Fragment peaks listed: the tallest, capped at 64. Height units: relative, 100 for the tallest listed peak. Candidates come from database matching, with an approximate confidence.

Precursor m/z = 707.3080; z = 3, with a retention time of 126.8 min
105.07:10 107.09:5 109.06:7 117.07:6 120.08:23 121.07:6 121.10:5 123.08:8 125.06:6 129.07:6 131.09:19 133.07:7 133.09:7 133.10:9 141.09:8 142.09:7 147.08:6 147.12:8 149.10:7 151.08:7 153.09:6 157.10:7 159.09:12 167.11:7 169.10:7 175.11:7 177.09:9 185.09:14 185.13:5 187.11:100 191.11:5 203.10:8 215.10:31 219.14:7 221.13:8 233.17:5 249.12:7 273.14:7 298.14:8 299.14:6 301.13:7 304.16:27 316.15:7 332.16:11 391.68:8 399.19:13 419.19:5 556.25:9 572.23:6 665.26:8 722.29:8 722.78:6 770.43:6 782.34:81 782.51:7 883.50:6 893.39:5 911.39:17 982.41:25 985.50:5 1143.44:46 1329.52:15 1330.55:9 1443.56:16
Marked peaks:
  187.11 a2
  782.34 y6
  215.10 b2
  304.16 y2
  982.41 y8
  120.08 imm(F)
  911.39 y7
  1443.56 y11
  185.09 internal-TT-H2O
  399.19 b4-H2O
  159.09 imm(W)
  556.25 y4
  298.14 b3-H2O
  722.29 y11++
  221.13 internal-TF-CO
  391.68 y6++
  203.10 internal-TT
  249.12 internal-TF
  316.15 b3
  893.39 y7-H2O
  419.19 y3
Peptide: DVTTFLN(+0.98)WC(+57.02)AEPEHDER
P(correct): 0.30
Competing matches: other, 0.70
Measured neutral mass: 2118.902 Da

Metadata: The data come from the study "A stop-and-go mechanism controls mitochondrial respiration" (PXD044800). Taxon: Saccharomyces cerevisiae. Digestion of the proteins employed trypsin. Instrument of acquisition: Orbitrap Exploris 480.